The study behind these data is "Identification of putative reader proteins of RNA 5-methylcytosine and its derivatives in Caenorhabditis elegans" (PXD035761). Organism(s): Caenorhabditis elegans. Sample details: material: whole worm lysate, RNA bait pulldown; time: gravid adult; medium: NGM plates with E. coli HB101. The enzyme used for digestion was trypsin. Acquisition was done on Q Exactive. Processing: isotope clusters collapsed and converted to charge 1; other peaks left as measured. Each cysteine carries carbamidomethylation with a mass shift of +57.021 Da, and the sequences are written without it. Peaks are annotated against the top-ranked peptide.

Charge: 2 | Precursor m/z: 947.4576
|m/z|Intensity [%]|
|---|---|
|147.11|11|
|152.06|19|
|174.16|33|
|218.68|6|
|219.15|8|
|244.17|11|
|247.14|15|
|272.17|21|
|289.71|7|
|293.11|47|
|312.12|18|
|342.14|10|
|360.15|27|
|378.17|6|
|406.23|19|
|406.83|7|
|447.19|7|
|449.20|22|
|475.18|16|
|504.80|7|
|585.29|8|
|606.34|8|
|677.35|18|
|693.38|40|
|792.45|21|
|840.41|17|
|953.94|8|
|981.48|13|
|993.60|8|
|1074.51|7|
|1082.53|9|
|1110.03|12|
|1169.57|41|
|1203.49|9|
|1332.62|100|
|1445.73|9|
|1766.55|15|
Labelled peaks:
272.17	y2 +PR
677.35	y6
840.41	y7 +Y
1082.53	y9 +EL
1169.57	y10 +S
585.29	y10^2+
1332.62	y11 +Y
1445.73	y12 +I
378.17	b3 +ETF
449.20	b4 +A
360.15	b3-18
Match: ETFAIYSELYGPNHPR - 99%
Modified residues: none
Formula: C87H124N22O26
Calculated monoisotopic mass: 1892.9057 Da
Mass error: -2.7 ppm
Taxon: Caenorhabditis elegans